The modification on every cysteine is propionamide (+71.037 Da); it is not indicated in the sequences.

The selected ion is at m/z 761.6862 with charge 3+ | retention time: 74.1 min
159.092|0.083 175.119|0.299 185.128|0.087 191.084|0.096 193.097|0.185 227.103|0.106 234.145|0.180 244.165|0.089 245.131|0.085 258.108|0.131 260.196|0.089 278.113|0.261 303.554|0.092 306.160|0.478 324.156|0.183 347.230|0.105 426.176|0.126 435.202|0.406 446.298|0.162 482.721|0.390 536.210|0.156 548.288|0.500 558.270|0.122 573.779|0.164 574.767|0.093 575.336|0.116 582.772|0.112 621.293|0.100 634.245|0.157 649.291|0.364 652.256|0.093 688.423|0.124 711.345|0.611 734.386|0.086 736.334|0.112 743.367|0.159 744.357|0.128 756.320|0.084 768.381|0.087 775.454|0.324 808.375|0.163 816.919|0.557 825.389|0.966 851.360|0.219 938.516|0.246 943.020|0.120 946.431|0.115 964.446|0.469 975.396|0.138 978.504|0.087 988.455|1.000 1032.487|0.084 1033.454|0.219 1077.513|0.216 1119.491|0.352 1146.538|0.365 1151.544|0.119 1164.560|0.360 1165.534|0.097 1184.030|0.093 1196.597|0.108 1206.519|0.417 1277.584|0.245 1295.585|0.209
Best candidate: IPDDHAISDLSMYNYIEMR
Confidence: 99%
Mods: none | Formula: C99H151N25O33S2 | Calculated monoisotopic mass: 2282.0348 Da | Mass error: +0.9 ppm | Intensity explained: 63% | From protein: Kynurenine 3-monooxygenase (KMO, A0A3Q1M294) | Protein positions: 350-368 | Protein's organism: Bos taurus | Neutral mass: 2282.037 Da | Stretches of unproven order: I1-A6, I7-D9
Annotated peaks:
ion	m/z
y1	175.119
int(AI)	185.128
int(YN)	278.113
y2	306.160
y3	435.202
b9^2	482.721
int(PDDHA)	536.210
y4	548.288
b11-H2O^2	573.779
b11^2	582.772
a6	621.293
b6	649.291
y5	711.345
b7-H2O	744.357
y6-NH3	808.375
y6	825.389
b9-H2O	946.431
b9	964.446
y7	988.455
b10	1077.513
y8	1119.491
b11-H2O	1146.538
b11	1164.560
y9	1206.519
b12-H2O	1277.584
b12	1295.585

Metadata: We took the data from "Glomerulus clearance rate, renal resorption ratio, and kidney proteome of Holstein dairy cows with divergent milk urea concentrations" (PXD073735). The sample was sourced from Bos taurus. Sample conditions: strain: German Holstein; material: kidney cortex and medulla; medium: total mixed ration, 15% crude protein. Digestion of the proteins employed trypsin. The instrument in this experiment was Q Exactive HF.